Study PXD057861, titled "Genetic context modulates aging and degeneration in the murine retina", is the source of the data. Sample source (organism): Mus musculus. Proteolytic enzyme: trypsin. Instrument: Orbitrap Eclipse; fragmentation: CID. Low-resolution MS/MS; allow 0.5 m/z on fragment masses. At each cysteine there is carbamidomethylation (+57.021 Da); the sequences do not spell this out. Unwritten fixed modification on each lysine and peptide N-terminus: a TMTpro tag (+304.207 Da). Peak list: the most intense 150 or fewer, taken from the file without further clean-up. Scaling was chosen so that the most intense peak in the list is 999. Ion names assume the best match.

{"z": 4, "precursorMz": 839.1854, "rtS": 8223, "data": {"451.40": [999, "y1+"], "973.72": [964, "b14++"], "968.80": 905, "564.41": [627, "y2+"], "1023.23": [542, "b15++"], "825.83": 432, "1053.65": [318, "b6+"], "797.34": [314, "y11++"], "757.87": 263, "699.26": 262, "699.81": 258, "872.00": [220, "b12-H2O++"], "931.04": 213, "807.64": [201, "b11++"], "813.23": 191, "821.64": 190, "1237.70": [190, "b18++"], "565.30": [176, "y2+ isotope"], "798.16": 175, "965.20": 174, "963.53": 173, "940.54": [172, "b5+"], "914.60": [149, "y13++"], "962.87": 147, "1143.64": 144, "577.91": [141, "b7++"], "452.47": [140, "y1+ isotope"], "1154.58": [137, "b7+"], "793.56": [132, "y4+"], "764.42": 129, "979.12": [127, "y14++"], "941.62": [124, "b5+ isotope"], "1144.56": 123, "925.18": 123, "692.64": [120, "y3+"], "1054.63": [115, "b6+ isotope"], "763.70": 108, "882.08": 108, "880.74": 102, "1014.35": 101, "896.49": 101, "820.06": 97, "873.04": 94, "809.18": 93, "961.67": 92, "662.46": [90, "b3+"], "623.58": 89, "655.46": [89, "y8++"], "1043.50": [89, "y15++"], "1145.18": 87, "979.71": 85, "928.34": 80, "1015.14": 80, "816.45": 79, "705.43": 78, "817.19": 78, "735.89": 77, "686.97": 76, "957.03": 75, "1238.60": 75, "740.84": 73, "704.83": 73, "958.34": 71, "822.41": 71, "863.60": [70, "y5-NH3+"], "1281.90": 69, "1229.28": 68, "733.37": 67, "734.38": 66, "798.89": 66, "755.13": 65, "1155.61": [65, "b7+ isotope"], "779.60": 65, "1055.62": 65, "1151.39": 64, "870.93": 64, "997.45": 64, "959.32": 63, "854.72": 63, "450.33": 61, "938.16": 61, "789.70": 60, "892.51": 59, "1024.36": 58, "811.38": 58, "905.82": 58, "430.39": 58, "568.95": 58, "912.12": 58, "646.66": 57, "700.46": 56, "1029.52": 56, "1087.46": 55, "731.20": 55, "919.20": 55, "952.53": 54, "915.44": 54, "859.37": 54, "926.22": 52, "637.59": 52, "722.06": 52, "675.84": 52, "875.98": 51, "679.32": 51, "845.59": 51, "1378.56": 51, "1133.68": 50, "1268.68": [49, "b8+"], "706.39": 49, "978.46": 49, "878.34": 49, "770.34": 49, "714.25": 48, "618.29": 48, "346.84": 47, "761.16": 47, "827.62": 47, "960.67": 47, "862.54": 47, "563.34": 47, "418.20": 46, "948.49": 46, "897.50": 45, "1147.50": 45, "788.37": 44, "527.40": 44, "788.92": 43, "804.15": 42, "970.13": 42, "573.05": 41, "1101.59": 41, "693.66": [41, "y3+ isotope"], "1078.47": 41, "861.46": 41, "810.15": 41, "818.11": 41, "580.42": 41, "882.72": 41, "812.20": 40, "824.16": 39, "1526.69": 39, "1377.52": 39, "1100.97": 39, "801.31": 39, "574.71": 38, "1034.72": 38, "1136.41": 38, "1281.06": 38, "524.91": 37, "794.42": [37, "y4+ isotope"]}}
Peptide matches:
#1 ILMYDITNEESFNAVQDWSTQIK, 99%
Formula: C138[13C]14H235N31[15N]4O47S
Monoisotopic mass: 3352.7146 Da
Share of listed intensity explained: 39%
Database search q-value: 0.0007
Measured neutral mass: 3352.712 Da
Termini: one end was not made by the enzyme
Order not fixed by the main ion series: I1-M3, Y4-D5, N13-A14, Q16-W18